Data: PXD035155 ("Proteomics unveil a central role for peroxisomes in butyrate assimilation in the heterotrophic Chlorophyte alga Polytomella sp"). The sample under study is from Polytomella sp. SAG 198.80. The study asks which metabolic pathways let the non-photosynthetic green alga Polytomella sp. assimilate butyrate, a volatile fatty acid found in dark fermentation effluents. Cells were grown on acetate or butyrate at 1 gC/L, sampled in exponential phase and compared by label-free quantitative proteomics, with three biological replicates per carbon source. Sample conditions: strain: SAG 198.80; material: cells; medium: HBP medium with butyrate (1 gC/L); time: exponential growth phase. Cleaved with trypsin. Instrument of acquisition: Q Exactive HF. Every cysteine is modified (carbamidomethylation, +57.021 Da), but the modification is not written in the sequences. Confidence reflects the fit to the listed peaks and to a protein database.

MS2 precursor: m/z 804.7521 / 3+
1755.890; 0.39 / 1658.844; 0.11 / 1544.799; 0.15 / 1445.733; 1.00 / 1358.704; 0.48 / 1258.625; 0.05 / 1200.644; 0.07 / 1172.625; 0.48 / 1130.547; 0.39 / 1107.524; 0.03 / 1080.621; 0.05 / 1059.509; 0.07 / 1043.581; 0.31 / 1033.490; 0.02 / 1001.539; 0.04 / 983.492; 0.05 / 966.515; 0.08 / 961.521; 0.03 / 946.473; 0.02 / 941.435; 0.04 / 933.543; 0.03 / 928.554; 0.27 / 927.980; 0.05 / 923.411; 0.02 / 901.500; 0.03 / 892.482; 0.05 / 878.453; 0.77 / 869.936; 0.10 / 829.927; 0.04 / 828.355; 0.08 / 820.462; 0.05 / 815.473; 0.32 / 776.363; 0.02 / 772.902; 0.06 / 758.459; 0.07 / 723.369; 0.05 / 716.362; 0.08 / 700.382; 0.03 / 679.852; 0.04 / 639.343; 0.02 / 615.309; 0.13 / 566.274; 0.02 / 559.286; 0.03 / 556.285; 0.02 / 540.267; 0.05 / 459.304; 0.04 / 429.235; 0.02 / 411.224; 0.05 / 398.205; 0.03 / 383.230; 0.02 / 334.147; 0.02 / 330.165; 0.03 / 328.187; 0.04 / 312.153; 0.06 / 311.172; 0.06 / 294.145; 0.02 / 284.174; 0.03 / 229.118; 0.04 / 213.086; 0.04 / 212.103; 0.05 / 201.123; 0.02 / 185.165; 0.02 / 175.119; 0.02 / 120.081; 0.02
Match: ETVVEVPNVSWEDIGGLEGVKR (near certain, 99%)
Modified residues: none | Elemental formula: C106H170N28O36 | Monoisotopic mass: 2411.2333 Da | Share of listed intensity explained: 76% | Bonds covered: 15 of 21 | Protein: Cell division cycle protein 48 (PPAR00522_LOCUS7391, A0A6U0V8L6) | Residues: 468-489 | Order not fixed by the main ion series: E1-V3, G16-E18, G19-K21
Peak identities: y1 at 175.119 | y4 at 459.304 | y7 at 758.459 | y8 at 815.473 | y9 at 928.554 | y10 at 1043.581 | y11 at 1172.625 | y12 at 1358.704 | y12++ at 679.852 | y13 at 1445.733 | y13++ at 723.369 | y14 at 1544.799 | y14++ at 772.902 | y15 at 1658.844 | y15++ at 829.927 | y16 at 1755.890 | y16++ at 878.453 | y17++ at 927.980 | b3 at 330.165 | b4 at 429.235 | y16-NH3++ at 869.936 | y18-H2O++ at 983.492 | b2-H2O at 213.086 | b3-H2O at 312.153 | b4-H2O at 411.224 | b5-H2O at 540.267 | int. TV at 201.123 | int. PN at 212.103 | int. VE at 229.118 | int. VPN at 311.172 | int. VVE at 328.187 | int. PNVS at 398.205